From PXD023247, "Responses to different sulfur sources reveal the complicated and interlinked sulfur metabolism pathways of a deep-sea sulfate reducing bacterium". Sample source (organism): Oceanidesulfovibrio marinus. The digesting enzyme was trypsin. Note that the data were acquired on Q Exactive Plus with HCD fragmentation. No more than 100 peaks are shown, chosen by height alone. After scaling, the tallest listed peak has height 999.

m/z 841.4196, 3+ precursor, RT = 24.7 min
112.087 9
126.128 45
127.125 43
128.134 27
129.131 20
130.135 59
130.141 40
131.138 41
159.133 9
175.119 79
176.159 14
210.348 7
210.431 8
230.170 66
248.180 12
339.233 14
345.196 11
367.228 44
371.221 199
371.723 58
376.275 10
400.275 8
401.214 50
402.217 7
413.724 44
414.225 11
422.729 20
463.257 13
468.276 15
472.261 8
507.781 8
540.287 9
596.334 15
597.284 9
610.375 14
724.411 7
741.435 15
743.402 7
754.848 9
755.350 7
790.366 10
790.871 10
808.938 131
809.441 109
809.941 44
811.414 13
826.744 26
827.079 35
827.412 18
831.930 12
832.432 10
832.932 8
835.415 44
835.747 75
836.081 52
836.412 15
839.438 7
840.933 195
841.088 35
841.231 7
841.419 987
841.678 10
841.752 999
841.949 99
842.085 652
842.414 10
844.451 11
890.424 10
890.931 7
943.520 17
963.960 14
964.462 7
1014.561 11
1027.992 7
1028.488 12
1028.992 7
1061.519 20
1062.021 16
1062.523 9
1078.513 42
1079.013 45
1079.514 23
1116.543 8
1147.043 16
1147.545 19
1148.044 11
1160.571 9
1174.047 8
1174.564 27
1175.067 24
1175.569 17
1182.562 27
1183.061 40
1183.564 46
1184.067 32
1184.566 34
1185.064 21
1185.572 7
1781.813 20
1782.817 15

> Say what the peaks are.
175.119  y1 +R
401.214  y3 +PE
741.435  y6 +ALR
371.221  y6 2+
754.848  y13 2+
790.366  y14 2+ +A
890.424  y16 2+ +TV
963.960  y17 2+ +F
1027.992  y18 2+ +Q
1078.513  y19 2+ +T
367.228  b1 +[+229.1629]-H
468.276  b2 +T
596.334  b3 +Q
743.402  b4 +F
844.451  b5 +T
422.729  b5 2+
943.520  b6 +V
472.261  b6 2+
1014.561  b7 +A
507.781  b7 2+
1781.813  b14
1061.519  b17 2+ +ALR
1174.564  b19 2+ +PE
540.287  y4-NH3
724.411  y6-NH3
839.438  y7-NH3
1116.543  y9-NH3
413.724  b5-H2O 2+
463.257  b6-H2O 2+
339.233  a1
835.415  precursor-H2O 3+
835.747  precursor-NH3 3+
841.419  precursor 3+
112.087  immonium R-NH3
230.170  cleaved tag
126.128  reporter
127.125  reporter
128.134  reporter
129.131  reporter
130.135  reporter
130.141  reporter
131.138  reporter
371.723  y6 2+ isotope
402.217  y3 isotope
414.225  b5-H2O 2+ isotope
755.350  y13 2+ isotope
790.871  y14 2+ isotope
836.081  precursor-NH3 3+ isotope
836.412  precursor-NH3 3+ 2nd isotope
841.752  precursor 3+ isotope
842.085  precursor 3+ 2nd isotope
842.414  precursor 3+ 3rd isotope
890.931  y16 2+ isotope
964.462  y17 2+ isotope
1028.488  y18 2+ isotope
1028.992  y18 2+ 2nd isotope
1062.021  b17 2+ isotope
1062.523  b17 2+ 2nd isotope
1079.013  y19 2+ isotope
1079.514  y19 2+ 2nd isotope
1175.067  b19 2+ isotope
1175.569  b19 2+ 2nd isotope
1782.817  b14 isotope

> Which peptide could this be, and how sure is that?
[+229.1629]-HTQFTVAGGC[+57.0215]TNYDALRPER - 0.99